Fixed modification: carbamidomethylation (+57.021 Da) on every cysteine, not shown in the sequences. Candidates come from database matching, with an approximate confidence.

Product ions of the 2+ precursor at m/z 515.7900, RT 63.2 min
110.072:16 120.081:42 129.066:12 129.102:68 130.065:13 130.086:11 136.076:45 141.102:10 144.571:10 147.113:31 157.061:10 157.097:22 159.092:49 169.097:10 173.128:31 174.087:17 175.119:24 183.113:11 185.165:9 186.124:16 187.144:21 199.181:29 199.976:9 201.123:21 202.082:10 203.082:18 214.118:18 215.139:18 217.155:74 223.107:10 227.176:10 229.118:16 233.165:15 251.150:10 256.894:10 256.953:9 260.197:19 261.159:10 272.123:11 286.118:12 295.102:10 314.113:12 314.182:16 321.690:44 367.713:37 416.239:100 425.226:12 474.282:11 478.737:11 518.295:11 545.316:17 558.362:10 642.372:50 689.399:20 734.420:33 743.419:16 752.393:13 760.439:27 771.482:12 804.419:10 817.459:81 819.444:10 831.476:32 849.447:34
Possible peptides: {"GGVGAMNALIK": 0.99}
PTMs: none; Theoretical neutral mass: 1029.5641 Da; Precursor error: +1.3 ppm; Explained intensity: 21%; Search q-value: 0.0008; From protein: Replication factor C subunit 1 (A0A0F7SQI4); Position in protein: 565-575; Measured neutral mass: 1029.565 Da; Residues the ladder does not order: G1-V3, N7-L9
Ions assigned: y1 147.113; y2 260.197; y5 558.362; y6 689.399; y7 760.439; y8 817.459; b3 214.118; y1-H2O 129.102; y1-NH3 130.086; a3 186.124

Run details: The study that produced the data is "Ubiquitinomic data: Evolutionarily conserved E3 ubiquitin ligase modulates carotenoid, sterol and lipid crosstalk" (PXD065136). Source organism: Phaffia rhodozyma. Sample conditions: strain: CBS 6938; genotype: wild type; material: cells; time: 12 h culture; extract: K-ε-GG ubiquitin remnant peptide enrichment. Proteolysis was carried out with trypsin. Run on Q Exactive HF-X, fragmented with HCD.